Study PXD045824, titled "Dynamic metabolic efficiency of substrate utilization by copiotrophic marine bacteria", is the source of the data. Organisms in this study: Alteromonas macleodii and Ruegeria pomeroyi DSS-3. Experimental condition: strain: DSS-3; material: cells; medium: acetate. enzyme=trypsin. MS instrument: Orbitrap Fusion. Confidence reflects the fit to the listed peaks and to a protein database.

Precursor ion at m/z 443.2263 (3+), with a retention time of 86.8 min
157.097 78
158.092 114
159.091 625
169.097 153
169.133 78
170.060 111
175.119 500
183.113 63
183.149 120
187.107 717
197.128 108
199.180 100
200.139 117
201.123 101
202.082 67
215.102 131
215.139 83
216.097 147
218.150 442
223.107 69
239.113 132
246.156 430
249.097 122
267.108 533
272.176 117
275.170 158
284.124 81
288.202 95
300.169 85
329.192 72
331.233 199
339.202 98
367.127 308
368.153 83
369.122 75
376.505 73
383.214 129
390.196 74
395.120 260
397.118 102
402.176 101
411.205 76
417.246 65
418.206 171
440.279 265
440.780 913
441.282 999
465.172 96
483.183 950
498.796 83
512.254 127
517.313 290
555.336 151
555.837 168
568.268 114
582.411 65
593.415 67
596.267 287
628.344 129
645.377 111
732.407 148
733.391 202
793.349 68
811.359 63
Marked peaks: 159.091 [Imm-W] | 200.139 [y2-H2O+] | 201.123 [y2-NH3+] | 218.150 [y2+] | 239.113 [a2+] | 249.097 [b2-H2O+] | 267.108 [b2+] | 331.233 [y3+] | 368.153 [b3+] | 402.176 [int SQW] | 465.172 [b4-H2O+] | 483.183 [b4+] | 517.313 [y4+] | 568.268 [a5+] | 596.267 [b5+] | 628.344 [y5-NH3+] | 645.377 [y5+] | 732.407 [y6+] | 793.349 [b7-H2O+] | 811.359 [b7+]
Candidates, best first:
  HETDLSQWLAK - very high, 99%
PTMs: none | Bonds covered: 8 of 10 | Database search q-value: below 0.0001